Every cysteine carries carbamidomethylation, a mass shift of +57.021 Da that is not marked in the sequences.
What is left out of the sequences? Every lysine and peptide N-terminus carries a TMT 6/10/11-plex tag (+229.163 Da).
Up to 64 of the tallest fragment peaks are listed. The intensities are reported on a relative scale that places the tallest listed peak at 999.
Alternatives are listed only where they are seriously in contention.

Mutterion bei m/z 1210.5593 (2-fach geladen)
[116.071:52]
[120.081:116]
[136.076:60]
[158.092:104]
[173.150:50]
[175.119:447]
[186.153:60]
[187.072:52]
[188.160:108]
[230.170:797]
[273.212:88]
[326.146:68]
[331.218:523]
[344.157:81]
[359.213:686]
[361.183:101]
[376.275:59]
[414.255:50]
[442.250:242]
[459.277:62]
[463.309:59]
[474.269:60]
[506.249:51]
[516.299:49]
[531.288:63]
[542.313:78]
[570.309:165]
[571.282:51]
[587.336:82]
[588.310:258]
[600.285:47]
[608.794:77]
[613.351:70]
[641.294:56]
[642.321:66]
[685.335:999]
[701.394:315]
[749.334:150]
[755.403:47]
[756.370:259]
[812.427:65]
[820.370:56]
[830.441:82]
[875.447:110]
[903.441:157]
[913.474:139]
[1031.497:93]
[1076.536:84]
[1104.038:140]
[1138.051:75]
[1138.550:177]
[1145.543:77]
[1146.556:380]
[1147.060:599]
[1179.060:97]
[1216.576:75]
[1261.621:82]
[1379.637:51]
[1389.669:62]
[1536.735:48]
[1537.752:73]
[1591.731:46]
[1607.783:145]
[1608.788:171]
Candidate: EM[Oxidation]QDAFQNAYM[Oxidation]ELGGLGER
Assignment confidence: confident
Modified residues: oxidation on M2 and oxidation on M11; Molecular formula: C99[13C]4H159N26[15N]O36S2; Matched intensity: 70%; Bonds covered: 11 of 18; Protein's organism: Mus musculus; Measured neutral mass: 2419.104 Da; Order not fixed by the main ion series: Q3-D4, F6-M11, G17-E18
Fragment matches: 120.081 = imm(F), 136.076 = imm(Y), 158.092 = y1-NH3, 175.119 = y1, 230.170 = whole tag, 331.218 = a1, 344.157 = y3-NH3, 359.213 = b1, 361.183 = y3, 442.250 = b2-CH4SO, 474.269 = y4, 506.249 = b2, 531.288 = y5, 570.309 = b3-CH4SO, 571.282 = y6-NH3, 588.310 = y6, 685.335 = b4-CH4SO, 701.394 = y7, 749.334 = b4, 756.370 = b5-CH4SO, 812.427 = y8-H2O, 820.370 = b5, 830.441 = y8, 903.441 = b6-CH4SO, 913.474 = y9-CH4SO, 1031.497 = b7-CH4SO, 1076.536 = y10-CH4SO, 1145.543 = b8-CH4SO, 1216.576 = b9-CH4SO, 1261.621 = y12-CH4SO, 1379.637 = b10-CH4SO, 1389.669 = y13-CH4SO, 1536.735 = y14-CH4SO, 1607.783 = y15-CH4SO, 1608.788 = y15-CH4SO M+1

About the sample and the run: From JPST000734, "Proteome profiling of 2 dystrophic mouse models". Sample organism: Mus musculus. Sample details: strain: C57BL/6 background; material: tibialis anterior muscle; health: mixed: healthy and Duchenne muscular dystrophy models; multiplexed genotypes: wild type, mdx, mdx52 (3 mice each); fraction: IEF fraction 13. Proteins were cut into peptides with trypsin. Instrument: Q Exactive; fragmentation: HCD.